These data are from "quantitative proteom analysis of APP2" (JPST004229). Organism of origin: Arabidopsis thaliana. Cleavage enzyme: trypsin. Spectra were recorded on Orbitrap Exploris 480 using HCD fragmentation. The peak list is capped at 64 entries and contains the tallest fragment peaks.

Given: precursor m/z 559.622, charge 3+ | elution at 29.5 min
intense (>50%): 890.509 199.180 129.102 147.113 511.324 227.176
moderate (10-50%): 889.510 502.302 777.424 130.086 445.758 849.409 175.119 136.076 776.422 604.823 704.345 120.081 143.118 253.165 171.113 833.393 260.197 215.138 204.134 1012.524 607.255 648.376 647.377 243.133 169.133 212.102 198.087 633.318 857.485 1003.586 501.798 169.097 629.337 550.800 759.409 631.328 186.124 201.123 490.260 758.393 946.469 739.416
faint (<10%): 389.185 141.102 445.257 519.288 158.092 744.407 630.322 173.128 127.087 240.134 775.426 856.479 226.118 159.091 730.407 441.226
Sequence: APNWPVGTDGNRPPAK
Match probability: 90%
Elemental formula: C74H113N23O22; Bond coverage: 5 of 15; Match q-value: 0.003; Neutral mass: 1675.844 Da; Order not fixed by the main ion series: A1-P2, N3-W4, P5-V6, G7-D9, G10-A15
Ion assignments: y(1)-H2O at 129.10, y(1) at 147.11, y(1)-NH3 at 130.09, y(12)²⁺ at 604.82, b(7)-H2O at 704.35, y(10) at 1012.52, b(2) at 169.10, y(2)-NH3 at 201.12, y(7) at 739.42, a(2) at 141.10, immonium W at 159.09